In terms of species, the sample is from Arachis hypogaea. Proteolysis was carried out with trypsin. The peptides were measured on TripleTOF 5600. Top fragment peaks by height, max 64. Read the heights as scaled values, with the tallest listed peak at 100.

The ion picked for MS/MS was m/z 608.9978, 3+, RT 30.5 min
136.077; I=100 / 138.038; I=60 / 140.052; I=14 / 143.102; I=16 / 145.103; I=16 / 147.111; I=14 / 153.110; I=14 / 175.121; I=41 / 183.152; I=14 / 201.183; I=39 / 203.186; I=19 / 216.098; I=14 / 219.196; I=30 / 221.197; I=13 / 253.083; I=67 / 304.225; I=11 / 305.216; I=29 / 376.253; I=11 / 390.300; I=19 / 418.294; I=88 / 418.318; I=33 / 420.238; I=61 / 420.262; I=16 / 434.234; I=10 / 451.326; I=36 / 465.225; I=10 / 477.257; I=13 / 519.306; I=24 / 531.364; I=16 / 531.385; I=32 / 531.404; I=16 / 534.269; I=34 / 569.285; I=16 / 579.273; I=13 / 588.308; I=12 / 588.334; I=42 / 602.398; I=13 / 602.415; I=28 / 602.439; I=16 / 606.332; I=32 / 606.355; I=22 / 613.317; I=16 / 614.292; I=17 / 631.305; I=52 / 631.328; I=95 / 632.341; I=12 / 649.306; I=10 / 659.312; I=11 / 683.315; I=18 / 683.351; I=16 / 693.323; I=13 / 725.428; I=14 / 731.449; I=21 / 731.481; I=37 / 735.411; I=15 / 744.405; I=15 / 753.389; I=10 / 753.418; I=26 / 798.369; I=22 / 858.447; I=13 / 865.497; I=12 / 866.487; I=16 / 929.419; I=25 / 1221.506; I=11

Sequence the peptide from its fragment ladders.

Precursor neutral mass is 1823.972 Da (m/z 608.9978, charge state 3+).

Take water plus a proton (19.018) as the start and read the y series from the C-terminus:
y1 175.121: +156.103 = R
y? 534.269: +359.148 = a stretch that the mass alone does not identify
y? 631.305: +97.036 = P
y? 744.405: +113.100 = L/I
y? 858.447: +114.042 = N
Intact peptide (MH+) less the final y ion: 966.53 = a stretch that the mass alone does not identify

b series from the N-terminal end, starting value H+ (1.007):
b1 420.238: +419.231 = D with the terminal +304.21
b2 519.306: +99.068 = V
b3 606.332: +87.026 = S
b4 753.418: +147.086 = F
b5 866.487: +113.069 = L/I

Given the precursor mass, the b ion at 866.487 and the y ion at 858.447 break bonds that are 101.05 apart: T

Result: (+304.21)-DVSFLTNLP[359.148]R, incomplete where a mass is shown. I and L are not distinguished.

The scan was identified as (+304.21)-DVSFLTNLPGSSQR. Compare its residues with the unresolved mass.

GSSQ weighs 359.144, for the gap of 359.148.
The peptide's calculated mass is 1823.968 Da.

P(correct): 99%
Marked peaks:
y1	175.121
b1	420.238
b2	519.306
y5	534.269
b3-H2O	588.334
b3	606.332
y6-H2O	613.317
y6-NH3	614.292
y6	631.305
b4-H2O	735.411
y7	744.405
b4	753.418
y8	858.447
b5	866.487